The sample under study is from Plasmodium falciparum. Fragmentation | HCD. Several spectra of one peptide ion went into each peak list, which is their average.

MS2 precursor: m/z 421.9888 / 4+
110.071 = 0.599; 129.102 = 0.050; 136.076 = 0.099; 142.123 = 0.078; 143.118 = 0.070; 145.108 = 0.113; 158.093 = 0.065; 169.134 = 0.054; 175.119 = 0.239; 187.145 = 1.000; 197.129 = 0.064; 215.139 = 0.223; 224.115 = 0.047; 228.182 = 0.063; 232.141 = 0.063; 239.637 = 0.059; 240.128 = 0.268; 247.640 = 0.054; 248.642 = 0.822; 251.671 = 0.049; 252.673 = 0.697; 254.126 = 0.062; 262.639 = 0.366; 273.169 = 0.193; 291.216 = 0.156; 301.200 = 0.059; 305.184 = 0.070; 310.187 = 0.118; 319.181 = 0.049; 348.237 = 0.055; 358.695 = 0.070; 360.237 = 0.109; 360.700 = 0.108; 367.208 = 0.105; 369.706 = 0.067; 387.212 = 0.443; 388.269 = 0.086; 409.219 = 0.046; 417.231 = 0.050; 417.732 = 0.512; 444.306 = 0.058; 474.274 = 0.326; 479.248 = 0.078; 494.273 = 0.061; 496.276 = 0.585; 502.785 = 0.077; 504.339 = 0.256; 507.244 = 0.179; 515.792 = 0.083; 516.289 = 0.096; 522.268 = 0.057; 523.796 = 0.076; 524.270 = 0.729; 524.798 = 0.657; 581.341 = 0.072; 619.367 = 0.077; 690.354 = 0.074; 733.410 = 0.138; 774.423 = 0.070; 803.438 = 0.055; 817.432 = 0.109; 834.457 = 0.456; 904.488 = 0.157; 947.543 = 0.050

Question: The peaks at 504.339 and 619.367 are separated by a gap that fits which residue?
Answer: The gap amounts to 115.028; the matching residue is aspartate (D) at residue mass 115.027.

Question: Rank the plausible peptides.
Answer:
- [+144.1021]-QNHITITNDK[+144.1021]GR (confidence 0.99)

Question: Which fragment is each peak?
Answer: 110.071 imm. H, 145.108 whole tag, 158.093 y1-17, 175.119 y1, 187.145 internal IT-28, 197.129 internal IT-18, 215.139 internal IT, 232.141 y2, 252.673 y3^2, 254.126 b3-17^2, 262.639 b3^2, 273.169 b1, 310.187 y4^2, 319.181 b4^2, 358.695 y5-17^2, 360.700 b5-18^2, 367.208 y5^2, 369.706 b5^2, 387.212 b2, 409.219 y6-17^2, 417.732 y6^2, 474.274 y7^2, 496.276 a3, 504.339 y3, 507.244 b3-17, 515.792 y8-18^2, 516.289 y8-17^2, 524.270 b3, 524.798 y8^2, 581.341 y9^2, 619.367 y4, 733.410 y5, 817.432 y6-17, 834.457 y6, 947.543 y7

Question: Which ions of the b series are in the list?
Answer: b1, b2, b3, b4 and b5.

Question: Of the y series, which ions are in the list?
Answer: y1, y2, y3, y4, y5, y6, y7, y8 and y9.